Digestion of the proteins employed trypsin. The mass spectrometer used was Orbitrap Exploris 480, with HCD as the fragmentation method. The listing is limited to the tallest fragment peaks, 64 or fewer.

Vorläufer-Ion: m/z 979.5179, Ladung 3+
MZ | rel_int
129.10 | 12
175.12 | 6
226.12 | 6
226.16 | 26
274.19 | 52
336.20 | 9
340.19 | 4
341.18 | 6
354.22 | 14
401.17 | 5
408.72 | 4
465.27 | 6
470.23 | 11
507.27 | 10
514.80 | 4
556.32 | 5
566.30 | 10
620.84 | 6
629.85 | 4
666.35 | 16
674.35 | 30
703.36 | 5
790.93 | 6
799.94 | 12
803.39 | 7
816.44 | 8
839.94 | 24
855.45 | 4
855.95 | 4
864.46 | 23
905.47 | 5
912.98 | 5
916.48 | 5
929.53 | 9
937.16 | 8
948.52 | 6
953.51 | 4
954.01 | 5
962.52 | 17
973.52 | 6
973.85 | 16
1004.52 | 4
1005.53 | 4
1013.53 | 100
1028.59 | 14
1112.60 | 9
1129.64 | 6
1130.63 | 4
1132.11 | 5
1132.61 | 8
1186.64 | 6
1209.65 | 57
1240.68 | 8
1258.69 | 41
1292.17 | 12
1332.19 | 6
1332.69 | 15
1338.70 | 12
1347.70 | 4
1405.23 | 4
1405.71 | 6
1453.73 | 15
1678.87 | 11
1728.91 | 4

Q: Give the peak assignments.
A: y1 175.12; internal PQ 226.12; b2 226.16; y2 274.19; b3-H2O 336.20; internal PLE 340.19; internal PKD 341.18; b3 354.22; internal PTSD 401.17; b7^2 408.72; b8^2 465.27; internal EPKD 470.23; y9^2 507.27; b9^2 514.80; b10-H2O^2 556.32; b5 566.30; b11-H2O^2 620.84; b11^2 629.85; internal PKDEPV 666.35; y6 674.35; b6 703.36; b14-H2O^2 790.93; b14^2 799.94; y7 803.39; b7 816.44; y15^2 839.94; b15-H2O^2 855.45; b15-H2O^2+i 855.95; b15^2 864.46; b16^2 912.98; y8 916.48; b8 929.53; b17-H2O^2 953.51; b17-H2O^2+i 954.01; b17^2 962.52; precursor-H2O^3 973.52; precursor-NH3^3 973.85; y18^2 1004.52; y9 1013.53; b9 1028.59; y10 1112.60; b10 1129.64; b20^2 1132.11; b20^2+i 1132.61; y11 1209.65; b11-H2O 1240.68; b11 1258.69; y23^2 1292.17; b24^2 1332.19; b24^2+i 1332.69; y12 1338.70; y24-NH3^2 1347.70; y13 1453.73; y15 1678.87

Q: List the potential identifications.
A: KPQPDHILVTEPKDEPVPLEPTSDVR (98%)

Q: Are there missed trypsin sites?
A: 1: after K13.

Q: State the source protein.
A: 40S ribosomal protein S3 (LOC113506500, A0A7E5WWC3), residues 203 to 228; number of other genes with the same peptide: 1.

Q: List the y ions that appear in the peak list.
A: y1, y2, y6, y7, y8, y9, y10, y11, y12, y13, y15, y18 and y23.

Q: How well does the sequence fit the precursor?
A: Calculation gives m/z 979.5170, hence an error of +0.9 ppm.